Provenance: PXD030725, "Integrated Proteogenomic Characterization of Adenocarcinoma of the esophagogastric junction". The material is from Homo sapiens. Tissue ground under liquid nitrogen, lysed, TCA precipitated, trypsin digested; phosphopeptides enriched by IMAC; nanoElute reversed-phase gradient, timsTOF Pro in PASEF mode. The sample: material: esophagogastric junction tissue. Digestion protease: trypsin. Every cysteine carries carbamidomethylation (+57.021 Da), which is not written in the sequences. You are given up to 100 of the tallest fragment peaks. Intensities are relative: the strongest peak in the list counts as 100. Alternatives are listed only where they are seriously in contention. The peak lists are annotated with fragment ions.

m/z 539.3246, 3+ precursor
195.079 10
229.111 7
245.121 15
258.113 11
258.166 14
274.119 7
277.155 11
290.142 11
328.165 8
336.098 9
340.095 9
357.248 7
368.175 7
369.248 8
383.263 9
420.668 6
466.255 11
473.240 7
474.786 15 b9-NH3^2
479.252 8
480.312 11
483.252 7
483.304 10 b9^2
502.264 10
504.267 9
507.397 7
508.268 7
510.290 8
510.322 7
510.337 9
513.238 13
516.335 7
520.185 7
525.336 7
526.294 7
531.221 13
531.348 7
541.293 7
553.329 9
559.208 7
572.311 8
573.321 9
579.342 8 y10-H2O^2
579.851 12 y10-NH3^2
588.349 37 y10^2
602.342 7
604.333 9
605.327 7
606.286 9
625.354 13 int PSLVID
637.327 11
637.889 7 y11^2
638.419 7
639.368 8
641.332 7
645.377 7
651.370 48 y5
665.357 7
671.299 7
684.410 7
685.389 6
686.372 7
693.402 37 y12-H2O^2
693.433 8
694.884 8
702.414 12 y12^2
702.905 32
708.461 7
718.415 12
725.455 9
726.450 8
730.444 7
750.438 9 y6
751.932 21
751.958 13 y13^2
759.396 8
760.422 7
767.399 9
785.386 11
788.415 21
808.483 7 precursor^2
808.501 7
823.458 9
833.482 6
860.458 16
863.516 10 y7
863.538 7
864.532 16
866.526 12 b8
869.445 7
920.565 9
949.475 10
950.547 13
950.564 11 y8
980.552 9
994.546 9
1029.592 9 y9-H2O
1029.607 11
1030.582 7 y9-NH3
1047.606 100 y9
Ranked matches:
  LVEVKPSLVIDYLK	0.99
Modified residues: none
Chemical formula: C77H130N16O21
Mass error: -4.7 ppm
Backbone bonds with an ion: 9 of 13
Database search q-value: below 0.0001
From protein: Protein mono-ADP-ribosyltransferase PARP14 (PARP14, Q460N5)
Organism: Homo sapiens